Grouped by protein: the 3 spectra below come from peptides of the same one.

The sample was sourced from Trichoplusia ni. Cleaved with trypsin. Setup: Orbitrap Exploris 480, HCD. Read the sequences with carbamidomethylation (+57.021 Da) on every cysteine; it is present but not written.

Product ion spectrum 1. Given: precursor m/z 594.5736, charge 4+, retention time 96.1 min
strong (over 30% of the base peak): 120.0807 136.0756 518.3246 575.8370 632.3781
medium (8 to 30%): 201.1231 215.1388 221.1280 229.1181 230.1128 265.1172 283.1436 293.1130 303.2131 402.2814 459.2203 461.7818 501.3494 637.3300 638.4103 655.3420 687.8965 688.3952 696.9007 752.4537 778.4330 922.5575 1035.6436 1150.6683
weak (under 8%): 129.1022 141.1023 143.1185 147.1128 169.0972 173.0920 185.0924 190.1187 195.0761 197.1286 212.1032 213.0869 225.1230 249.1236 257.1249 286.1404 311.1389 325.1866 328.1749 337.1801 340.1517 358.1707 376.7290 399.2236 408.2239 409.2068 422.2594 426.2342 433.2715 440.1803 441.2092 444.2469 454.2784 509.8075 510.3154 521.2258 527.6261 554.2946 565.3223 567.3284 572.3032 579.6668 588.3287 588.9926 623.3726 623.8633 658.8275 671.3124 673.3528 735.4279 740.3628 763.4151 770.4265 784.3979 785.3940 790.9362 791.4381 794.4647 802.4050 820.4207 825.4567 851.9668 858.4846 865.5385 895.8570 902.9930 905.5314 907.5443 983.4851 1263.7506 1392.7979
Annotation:
120.0807	Imm-F
129.1022	y1-H2O
136.0756	Imm-Y
147.1128	y1
197.1286	int TL-H2O
201.1231	int LD-CO
212.1032	b2-H2O
213.0869	b2-NH3
215.1388	int TL
221.1280	int TF-CO
229.1181	int LD
230.1128	b2
249.1236	int TF
257.1249	int QQ
265.1172	int YE-CO
283.1436	int FY-CO
286.1404	int DLG
293.1130	int YE
303.2131	y2
311.1389	int FY
358.1707	b3
376.7290	y6++
399.2236	int LDLG
402.2814	y3
433.2715	y7++
440.1803	int FYE
441.2092	b4-H2O
444.2469	int QTLT
459.2203	b4
461.7818	y8++
501.3494	y4
509.8075	y9-NH3++
518.3246	y9++
521.2258	int YELD
554.2946	b5-H2O
567.3284	y10-NH3++
572.3032	b5
575.8370	y10++
623.3726	y11-H2O++
623.8633	y11-NH3++
632.3781	y11++
638.4103	y5
655.3420	b6-H2O
673.3528	b6
687.8965	y12-H2O++
688.3952	y12-NH3++
696.9007	y12++
735.4279	y6-NH3
752.4537	y6
778.4330	y13++
802.4050	b7-H2O
820.4207	b7
851.9668	y14++
865.5385	y7
905.5314	y8-NH3
922.5575	y8
983.4851	b8
1035.6436	y9
1150.6683	y10
1263.7506	y11
1392.7979	y12
What it could be:
#1 TQQTLTFYELDLGLNHVVRK	almost certain

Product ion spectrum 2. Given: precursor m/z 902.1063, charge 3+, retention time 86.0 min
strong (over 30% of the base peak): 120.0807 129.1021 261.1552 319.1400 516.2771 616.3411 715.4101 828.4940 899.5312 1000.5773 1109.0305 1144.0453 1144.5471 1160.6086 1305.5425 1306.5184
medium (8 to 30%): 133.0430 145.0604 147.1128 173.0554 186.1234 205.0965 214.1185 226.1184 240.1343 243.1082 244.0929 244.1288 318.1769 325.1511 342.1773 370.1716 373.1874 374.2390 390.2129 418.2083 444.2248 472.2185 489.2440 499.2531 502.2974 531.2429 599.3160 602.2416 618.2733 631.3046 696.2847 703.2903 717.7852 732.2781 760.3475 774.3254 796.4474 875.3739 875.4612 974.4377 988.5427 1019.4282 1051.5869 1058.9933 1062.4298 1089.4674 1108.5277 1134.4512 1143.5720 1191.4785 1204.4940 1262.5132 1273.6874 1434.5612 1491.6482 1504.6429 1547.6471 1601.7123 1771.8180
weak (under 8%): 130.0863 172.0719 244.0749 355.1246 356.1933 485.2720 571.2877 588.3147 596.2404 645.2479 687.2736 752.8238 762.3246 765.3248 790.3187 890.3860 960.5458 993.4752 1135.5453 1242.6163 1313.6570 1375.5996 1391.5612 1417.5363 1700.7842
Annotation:
120.0807	Imm-F
129.1021	y1-H2O
130.0863	y1-NH3
147.1128	y1
205.0965	b2
244.1288	y2-NH3
261.1552	y2
318.1769	y3
319.1400	b3
342.1773	int GNVA
370.1716	int PTGN
390.2129	a4
418.2083	b4
472.2185	b5-NH3
489.2440	b5
499.2531	y5-NH3
516.2771	y5
571.2877	b6-NH3
588.3147	b6
631.3046	y6
760.3475	y7
875.3739	y8
875.4612	b8
960.5458	a9
974.4377	y9
988.5427	b9
993.4752	y18++
1058.9933	y19++
1089.4674	y10
1108.5277	y20++
1109.0305	y20++ M+1
1144.0453	y21++
1144.5471	y21++ M+1
1204.4940	y11
1305.5425	y12
1491.6482	y14
What it could be:
#1 FGNVAVMRLPQSVTDDVDEDPTGNK	highly likely

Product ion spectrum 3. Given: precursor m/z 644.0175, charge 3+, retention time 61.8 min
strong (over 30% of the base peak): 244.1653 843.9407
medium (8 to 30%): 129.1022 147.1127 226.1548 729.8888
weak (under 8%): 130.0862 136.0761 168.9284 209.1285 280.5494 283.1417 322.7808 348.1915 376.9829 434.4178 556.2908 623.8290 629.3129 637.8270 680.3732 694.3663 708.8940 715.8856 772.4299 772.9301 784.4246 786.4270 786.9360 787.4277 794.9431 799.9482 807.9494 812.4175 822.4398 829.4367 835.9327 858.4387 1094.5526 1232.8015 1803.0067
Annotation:
129.1022	y1-H2O
130.0862	y1-NH3
136.0761	Imm-Y
147.1127	y1
226.1548	y2-H2O
244.1653	y2
283.1417	int PGQ
348.1915	int YLA
556.2908	b10++
629.3129	b11-NH3++
637.8270	b11++
694.3663	b12++
729.8888	b13++
786.4270	b14++
812.4175	b7-NH3
843.9407	b15++
1094.5526	b10-NH3
What it could be:
#1 SGCRRIVPGQYLAIDPK	almost certain

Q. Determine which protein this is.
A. Splicing factor 3B subunit 3 (LOC113496785, A0A7E5VUV2).

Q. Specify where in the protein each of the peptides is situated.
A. SGCRRIVPGQYLAIDPK (110-126), TQQTLTFYELDLGLNHVVRK (204-223), FGNVAVMRLPQSVTDDVDEDPTGNK (1051-1075).

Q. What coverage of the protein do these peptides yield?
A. 5% of the protein: 62 of 1218 residues.